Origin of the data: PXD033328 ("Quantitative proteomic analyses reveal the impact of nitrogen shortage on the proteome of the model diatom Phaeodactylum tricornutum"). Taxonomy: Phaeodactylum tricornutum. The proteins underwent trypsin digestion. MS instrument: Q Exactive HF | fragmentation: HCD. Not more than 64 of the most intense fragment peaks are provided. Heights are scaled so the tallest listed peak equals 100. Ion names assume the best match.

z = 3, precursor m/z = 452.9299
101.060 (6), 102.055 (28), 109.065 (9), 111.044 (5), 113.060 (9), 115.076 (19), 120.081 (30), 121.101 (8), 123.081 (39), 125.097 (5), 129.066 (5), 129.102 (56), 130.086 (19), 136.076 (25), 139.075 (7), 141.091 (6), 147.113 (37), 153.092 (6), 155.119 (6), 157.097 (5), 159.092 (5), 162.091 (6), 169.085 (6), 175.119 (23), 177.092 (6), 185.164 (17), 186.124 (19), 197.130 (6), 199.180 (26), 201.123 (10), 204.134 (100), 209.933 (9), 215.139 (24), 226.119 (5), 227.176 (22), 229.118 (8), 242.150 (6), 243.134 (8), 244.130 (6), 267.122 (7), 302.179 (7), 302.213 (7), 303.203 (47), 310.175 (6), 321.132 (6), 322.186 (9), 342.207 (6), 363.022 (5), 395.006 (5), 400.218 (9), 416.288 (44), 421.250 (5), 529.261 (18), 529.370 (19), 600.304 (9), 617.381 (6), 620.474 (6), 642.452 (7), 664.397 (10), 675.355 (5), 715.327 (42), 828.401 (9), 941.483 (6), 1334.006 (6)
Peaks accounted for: y1+ +K at 147.113 | y2+ +G at 204.134 | y3+ +V at 303.203 | y4+ +L at 416.288 | y5+ +I at 529.370 | y6+ +L at 642.452 | b2+ +KN[+0.9840] at 244.130 | b4+ +GV at 400.218 | b5+ +E at 529.261 | b6+ +A at 600.304 | b7+ +D at 715.327 | b8+ +L at 828.401 | b9+ +I at 941.483 | y1-H2O+ at 129.102 | y1-NH3+ at 130.086 | y2-H2O+ at 186.124 | b2-H2O+ at 226.119 | E immonium at 102.055
Putative IDs: {"KN[+0.9840]GVEADLILVGK": 0.98}
Modifications: deamidation on N2 | Elemental formula: C60H105N15O20 | Calculated monoisotopic mass: 1355.7660 Da | Matched intensity: 51% | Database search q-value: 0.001 | Source protein: ATP synthase gamma chain, chloroplastic (ATPC, Q41075) | Position in protein: 165-177 | Order taken from the database: K1-N2, G3-V4